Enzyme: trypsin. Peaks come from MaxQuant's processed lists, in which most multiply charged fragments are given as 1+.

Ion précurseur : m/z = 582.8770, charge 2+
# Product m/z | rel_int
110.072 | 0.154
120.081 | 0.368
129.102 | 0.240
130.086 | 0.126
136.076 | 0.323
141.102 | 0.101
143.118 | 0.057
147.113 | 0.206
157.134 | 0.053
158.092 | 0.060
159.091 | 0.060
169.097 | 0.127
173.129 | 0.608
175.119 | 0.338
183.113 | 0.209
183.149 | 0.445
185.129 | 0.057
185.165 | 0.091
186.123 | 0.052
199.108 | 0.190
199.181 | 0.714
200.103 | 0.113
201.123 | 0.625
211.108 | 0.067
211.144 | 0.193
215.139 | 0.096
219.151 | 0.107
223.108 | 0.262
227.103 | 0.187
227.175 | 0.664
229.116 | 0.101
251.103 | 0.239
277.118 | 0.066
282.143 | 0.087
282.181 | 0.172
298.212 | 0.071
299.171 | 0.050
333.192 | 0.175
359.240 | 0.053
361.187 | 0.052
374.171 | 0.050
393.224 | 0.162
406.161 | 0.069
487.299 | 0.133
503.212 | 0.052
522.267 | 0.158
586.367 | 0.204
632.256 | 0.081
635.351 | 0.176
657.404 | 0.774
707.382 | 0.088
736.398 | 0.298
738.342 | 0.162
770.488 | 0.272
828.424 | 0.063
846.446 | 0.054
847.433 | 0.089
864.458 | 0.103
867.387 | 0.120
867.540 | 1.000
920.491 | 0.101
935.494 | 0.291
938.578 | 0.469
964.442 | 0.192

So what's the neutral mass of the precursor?
The value is 1163.739 Da, the product of (m/z − 1.00728) and 2.

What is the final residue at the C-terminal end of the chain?
Arginine (R).

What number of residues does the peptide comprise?
It contains 11 residues.

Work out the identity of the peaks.
y1 +R (175.119), y3 +AI (359.240), y4 +Q (487.299), y5 +V (586.367), y6 +A (657.404), y7 +I (770.488), y8 +P (867.540), y9 +A (938.578), b2 +IL (227.175), b3 +A (298.212), y1-NH3 (158.092), a2 (199.181), internal LAP (282.181), internal AVQ (299.171)

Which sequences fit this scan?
{"ILAPIAVQAIR": "high, 99%"}

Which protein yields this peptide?
T-complex protein 1 subunit delta (LOC118281587, A0A2H1V5C0, Spodoptera frugiperda), residues 175 to 185.